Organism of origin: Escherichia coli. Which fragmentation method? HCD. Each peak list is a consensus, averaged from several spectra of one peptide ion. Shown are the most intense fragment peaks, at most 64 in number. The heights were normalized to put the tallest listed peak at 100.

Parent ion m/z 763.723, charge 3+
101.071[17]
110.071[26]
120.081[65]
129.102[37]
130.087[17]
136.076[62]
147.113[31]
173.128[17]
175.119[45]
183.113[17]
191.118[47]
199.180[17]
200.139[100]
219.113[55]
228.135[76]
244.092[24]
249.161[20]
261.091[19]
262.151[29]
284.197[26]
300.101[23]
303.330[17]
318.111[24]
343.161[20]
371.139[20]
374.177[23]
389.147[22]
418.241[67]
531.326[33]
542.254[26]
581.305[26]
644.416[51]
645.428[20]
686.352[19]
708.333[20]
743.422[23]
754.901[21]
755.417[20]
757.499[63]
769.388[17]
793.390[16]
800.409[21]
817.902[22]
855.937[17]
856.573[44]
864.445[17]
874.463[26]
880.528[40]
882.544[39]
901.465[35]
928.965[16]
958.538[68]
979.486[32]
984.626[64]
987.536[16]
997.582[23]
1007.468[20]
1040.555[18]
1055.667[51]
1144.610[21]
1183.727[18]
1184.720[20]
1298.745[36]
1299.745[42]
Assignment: AFLTEQDLSGGVLHITVM[+15.9949]EGR
Assignment confidence: 90%
PTMs: oxidation on M18
Labelled peaks:
- 101.07: immonium Q
- 110.07: immonium H
- 120.08: immonium F
- 175.12: y1
- 191.12: a2
- 219.11: b2
- 686.35: y13^2
- 708.33: y6
- 800.41: y15^2
- 855.94: y16-17^2
- 864.45: y16^2
- 928.97: y17^2
- 979.49: y18^2